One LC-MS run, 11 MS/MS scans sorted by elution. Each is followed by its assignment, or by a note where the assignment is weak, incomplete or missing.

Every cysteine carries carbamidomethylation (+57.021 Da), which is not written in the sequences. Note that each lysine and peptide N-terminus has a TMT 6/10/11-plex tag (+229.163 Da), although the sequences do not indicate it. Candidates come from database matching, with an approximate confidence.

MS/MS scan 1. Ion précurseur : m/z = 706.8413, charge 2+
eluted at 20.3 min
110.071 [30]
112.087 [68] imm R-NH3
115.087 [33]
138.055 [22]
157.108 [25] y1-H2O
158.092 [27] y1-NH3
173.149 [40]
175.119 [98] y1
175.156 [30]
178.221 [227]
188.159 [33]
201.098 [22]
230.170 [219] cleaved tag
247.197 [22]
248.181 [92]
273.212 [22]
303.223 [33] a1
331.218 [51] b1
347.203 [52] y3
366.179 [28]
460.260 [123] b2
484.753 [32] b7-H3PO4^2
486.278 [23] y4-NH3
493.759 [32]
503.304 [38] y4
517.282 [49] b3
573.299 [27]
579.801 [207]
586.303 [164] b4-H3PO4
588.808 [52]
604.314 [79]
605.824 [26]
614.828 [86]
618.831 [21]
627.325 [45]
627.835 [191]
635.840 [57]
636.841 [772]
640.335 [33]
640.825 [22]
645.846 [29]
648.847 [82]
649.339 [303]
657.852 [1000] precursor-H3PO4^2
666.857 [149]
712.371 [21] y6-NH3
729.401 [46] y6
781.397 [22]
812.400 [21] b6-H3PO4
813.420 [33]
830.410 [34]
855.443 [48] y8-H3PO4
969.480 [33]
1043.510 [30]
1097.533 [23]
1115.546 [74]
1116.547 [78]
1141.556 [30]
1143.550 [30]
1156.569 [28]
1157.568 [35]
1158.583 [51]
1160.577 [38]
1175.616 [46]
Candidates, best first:
- TEGS[+79.9663]PERATR: 99%

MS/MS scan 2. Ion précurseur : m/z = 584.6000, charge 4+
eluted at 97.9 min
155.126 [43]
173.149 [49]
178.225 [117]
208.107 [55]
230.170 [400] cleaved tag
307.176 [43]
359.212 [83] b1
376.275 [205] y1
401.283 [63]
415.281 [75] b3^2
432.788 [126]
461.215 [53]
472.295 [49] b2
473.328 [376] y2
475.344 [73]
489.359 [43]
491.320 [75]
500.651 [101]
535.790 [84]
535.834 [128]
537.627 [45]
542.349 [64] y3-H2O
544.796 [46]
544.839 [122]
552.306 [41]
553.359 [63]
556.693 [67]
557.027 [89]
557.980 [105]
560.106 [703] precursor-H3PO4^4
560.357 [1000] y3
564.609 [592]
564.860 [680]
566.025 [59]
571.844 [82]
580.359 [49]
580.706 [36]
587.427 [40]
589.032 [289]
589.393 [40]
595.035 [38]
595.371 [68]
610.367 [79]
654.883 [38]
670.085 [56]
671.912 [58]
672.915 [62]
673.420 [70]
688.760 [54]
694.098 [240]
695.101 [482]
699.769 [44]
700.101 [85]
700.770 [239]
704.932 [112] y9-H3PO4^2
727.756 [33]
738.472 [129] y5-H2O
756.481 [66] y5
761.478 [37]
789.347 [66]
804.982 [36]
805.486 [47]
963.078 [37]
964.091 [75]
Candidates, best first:
- EIKPS[+79.9663]EKPVSPK: 65%
- EIKPSEKPVS[+79.9663]PK: 30%

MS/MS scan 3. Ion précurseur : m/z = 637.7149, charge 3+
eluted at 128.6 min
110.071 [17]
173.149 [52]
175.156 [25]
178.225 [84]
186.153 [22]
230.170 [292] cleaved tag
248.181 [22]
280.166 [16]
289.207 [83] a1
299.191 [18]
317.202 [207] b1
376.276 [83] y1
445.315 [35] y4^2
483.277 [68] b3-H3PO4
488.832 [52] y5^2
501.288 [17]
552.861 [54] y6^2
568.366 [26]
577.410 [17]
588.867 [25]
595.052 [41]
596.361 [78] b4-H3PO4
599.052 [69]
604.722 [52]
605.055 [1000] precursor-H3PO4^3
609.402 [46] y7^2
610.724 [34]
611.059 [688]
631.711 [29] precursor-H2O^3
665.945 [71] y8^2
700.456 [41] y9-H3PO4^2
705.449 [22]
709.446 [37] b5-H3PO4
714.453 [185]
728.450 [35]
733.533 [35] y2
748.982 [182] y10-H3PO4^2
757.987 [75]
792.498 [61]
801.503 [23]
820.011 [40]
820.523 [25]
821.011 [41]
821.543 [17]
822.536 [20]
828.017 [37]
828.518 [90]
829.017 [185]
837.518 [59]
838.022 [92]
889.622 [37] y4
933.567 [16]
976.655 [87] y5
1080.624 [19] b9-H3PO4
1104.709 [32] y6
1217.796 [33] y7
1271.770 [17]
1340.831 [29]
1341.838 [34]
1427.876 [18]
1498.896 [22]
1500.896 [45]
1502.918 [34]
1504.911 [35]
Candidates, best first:
- SPS[+79.9663]LLQSGVKK: 99%

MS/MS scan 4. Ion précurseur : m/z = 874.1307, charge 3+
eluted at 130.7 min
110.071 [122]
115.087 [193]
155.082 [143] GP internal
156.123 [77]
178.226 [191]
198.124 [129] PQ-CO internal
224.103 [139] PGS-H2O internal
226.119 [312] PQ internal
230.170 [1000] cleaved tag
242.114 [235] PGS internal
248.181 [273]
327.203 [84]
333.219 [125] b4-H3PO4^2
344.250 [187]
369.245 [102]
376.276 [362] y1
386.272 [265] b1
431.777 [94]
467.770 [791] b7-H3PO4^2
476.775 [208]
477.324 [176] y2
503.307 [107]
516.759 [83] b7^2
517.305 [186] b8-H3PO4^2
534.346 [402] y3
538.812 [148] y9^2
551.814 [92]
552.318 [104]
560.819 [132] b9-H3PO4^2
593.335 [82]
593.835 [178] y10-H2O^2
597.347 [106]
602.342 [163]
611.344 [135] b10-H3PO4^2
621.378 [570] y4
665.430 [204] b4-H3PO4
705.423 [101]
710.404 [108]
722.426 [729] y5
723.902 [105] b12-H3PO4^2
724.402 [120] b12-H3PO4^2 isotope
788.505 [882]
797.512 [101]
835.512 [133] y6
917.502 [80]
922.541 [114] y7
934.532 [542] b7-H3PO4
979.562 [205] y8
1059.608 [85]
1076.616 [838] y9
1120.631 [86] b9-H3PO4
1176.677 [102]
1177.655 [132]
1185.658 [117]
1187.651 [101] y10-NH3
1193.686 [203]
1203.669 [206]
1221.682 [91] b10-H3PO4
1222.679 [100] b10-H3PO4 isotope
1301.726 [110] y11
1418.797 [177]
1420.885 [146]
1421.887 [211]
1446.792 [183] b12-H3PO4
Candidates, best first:
- RPLS[+79.9663]GPDVSTPQPGSLTSGTK: 99%

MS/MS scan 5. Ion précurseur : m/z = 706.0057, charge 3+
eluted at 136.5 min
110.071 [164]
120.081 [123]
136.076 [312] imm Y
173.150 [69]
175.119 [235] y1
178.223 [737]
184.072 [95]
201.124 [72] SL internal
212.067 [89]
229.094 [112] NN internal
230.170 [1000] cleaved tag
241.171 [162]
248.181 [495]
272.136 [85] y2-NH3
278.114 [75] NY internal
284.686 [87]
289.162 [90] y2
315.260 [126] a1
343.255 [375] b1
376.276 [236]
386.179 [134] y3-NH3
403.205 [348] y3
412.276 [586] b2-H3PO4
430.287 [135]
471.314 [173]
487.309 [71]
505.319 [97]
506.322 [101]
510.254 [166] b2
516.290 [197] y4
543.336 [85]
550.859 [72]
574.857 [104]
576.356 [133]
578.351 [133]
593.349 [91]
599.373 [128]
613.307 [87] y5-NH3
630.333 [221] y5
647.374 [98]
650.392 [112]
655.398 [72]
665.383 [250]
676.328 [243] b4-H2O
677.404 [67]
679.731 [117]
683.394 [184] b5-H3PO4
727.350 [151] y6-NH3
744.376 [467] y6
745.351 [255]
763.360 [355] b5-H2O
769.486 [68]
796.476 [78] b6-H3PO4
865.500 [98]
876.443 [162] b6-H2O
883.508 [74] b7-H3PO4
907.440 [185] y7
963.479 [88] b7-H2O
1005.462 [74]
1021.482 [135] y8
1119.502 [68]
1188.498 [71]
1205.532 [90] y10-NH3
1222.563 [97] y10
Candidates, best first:
- IS[+79.9663]PSSLSNNYNNINNR: 98%

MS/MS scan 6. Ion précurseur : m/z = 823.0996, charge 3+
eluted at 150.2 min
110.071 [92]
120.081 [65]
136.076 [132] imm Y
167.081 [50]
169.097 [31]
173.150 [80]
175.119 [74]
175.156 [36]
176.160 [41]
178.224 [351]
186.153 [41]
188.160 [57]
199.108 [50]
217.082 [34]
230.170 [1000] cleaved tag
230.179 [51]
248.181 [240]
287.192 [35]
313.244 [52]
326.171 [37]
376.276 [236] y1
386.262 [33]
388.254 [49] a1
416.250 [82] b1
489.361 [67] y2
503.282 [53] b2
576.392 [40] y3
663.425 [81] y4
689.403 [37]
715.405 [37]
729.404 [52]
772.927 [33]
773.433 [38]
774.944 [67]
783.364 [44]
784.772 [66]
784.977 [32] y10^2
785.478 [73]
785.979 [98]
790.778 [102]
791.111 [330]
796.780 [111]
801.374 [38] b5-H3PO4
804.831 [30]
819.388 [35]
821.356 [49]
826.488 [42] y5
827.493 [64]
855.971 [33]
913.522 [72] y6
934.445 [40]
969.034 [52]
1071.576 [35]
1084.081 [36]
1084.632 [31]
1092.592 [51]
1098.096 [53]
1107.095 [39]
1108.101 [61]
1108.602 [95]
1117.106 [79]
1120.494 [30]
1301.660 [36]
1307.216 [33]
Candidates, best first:
- WSS[+79.9663]NDKQGLSYSSLK: 95%

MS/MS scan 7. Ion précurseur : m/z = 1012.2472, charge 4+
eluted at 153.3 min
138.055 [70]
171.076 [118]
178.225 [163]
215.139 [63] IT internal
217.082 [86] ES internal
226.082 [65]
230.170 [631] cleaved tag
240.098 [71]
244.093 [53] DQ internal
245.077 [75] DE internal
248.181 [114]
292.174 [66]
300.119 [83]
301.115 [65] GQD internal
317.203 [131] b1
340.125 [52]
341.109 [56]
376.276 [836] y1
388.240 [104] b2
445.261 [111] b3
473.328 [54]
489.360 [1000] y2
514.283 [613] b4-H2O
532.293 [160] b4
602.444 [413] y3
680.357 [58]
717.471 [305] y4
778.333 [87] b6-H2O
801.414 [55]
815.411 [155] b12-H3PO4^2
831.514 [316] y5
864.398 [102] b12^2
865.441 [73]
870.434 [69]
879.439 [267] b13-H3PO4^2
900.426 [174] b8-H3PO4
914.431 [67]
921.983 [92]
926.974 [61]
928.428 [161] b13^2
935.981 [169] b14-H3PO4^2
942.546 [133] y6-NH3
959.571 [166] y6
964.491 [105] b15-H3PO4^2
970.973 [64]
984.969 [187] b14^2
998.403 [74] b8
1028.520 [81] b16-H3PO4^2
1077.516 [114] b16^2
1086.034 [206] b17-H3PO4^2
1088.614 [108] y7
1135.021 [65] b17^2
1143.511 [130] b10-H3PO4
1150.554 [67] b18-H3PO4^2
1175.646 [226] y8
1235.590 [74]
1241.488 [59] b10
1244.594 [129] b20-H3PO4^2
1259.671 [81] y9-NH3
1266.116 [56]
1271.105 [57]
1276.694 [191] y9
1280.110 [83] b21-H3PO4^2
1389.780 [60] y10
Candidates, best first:
- SAGSPS[+79.9663]SDQDEKQLGQDESTAITSEQNDILK: 45%
- SAGS[+79.9663]PSSDQDEKQLGQDESTAITSEQNDILK: 35%
- SAGSPSS[+79.9663]DQDEKQLGQDESTAITSEQNDILK: 20%

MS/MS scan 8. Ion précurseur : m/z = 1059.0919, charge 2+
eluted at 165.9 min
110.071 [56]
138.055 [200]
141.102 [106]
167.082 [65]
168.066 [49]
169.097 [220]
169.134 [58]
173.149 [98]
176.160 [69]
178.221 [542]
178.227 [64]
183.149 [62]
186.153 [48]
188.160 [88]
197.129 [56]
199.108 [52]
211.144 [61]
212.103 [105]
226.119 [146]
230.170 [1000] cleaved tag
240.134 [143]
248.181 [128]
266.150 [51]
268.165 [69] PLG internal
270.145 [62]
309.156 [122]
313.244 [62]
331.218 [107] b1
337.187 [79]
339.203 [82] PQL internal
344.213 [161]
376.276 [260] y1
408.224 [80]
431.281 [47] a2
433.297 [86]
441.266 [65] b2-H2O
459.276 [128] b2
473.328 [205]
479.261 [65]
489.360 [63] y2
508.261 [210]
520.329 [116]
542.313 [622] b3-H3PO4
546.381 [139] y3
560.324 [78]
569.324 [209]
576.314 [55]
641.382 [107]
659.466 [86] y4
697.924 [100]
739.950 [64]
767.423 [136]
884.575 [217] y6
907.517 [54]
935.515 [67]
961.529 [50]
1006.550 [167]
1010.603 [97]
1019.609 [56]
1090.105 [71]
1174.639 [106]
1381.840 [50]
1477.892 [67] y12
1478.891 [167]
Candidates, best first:
- TQT[+79.9663]PPLGQTPQLGLK: 80%
- TQTPPLGQT[+79.9663]PQLGLK: 20%

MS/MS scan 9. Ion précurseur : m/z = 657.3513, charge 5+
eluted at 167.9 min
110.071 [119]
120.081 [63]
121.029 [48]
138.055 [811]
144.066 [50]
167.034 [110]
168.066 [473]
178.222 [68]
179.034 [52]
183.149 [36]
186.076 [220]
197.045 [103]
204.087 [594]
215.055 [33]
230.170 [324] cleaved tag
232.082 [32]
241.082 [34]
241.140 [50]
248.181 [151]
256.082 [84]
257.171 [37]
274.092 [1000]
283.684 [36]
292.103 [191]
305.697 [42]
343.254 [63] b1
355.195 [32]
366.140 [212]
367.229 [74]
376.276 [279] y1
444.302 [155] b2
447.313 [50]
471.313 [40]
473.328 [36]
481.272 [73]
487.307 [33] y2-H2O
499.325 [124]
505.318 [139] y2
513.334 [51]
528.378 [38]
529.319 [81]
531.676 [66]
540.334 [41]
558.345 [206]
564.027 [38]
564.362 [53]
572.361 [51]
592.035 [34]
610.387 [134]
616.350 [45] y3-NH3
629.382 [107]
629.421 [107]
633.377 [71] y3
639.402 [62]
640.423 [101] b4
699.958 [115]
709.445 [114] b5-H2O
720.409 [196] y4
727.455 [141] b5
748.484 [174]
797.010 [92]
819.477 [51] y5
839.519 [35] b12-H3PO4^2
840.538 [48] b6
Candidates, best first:
- LTPVSLSNS[+79.9663]PIKGVDCQEVSQEK: 80%
- LTPVSLS[+79.9663]NSPIKGVDCQEVSQEK: 20%

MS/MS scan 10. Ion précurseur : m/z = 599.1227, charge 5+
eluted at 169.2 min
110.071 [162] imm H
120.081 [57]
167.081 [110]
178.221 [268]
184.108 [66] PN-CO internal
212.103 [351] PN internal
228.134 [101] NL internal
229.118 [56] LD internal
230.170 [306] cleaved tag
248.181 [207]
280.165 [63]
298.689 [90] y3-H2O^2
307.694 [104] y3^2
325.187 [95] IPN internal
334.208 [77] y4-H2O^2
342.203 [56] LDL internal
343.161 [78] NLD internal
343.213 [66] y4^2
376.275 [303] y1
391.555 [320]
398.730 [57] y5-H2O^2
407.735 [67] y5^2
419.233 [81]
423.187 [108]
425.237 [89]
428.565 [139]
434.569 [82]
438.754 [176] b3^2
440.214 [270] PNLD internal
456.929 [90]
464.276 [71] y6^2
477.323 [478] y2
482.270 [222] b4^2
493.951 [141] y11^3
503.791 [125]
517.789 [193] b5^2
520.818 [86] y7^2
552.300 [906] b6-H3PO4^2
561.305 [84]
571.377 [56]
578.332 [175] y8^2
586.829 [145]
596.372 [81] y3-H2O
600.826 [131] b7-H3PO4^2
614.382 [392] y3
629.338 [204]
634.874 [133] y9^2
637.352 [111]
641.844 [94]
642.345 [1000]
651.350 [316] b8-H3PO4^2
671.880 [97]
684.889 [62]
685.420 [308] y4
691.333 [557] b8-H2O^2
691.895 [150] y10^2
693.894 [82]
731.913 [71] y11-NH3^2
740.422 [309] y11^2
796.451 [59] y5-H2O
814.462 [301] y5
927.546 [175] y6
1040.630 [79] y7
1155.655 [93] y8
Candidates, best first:
- CKESAS[+79.9663]PTIPNLDLLEAHTK: 98%

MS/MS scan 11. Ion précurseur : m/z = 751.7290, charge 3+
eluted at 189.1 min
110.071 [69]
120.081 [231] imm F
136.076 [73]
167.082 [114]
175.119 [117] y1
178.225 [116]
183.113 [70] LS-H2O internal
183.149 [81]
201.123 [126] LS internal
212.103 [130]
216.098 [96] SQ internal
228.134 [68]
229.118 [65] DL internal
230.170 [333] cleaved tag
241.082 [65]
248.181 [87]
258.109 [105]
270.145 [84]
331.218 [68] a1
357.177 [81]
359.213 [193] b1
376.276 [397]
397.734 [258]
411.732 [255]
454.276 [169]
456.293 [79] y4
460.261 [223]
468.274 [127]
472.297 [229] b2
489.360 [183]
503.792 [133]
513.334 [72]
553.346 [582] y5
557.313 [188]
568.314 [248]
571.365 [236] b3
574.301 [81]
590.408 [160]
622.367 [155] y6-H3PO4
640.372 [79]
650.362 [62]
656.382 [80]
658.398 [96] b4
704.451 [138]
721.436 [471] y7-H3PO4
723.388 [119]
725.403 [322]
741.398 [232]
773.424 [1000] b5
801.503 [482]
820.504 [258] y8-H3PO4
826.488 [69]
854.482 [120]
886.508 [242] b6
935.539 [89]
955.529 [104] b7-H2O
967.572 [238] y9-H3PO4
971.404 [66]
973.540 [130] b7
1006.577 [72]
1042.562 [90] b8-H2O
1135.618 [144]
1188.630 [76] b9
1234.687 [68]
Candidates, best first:
- ELVSDLSSQFVVS[+79.9663]PPALR: 98%

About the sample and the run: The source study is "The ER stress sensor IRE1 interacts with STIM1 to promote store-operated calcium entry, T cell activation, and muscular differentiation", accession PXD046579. The sample originates from Mus musculus. Phosphoproteomic comparison of IRE1 knockout mouse embryonic fibroblasts with knockout cells re-expressing HA-tagged IRE1, grown in 25 mM glucose medium. Biological replicates of both genotypes were TMT-labelled, pooled and analysed in a single multiplexed run after phosphopeptide enrichment. Experimental condition: strain: mouse embryonic fibroblasts; material: cells; medium: 25 mM glucose medium; extract: Fe-NTA phosphopeptide enrichment; mixed genotypes: IRE1 knockout and IRE1 knockout with IRE1-HA re-expression. Protein cleavage by trypsin. Measured on Orbitrap Fusion Lumos (HCD).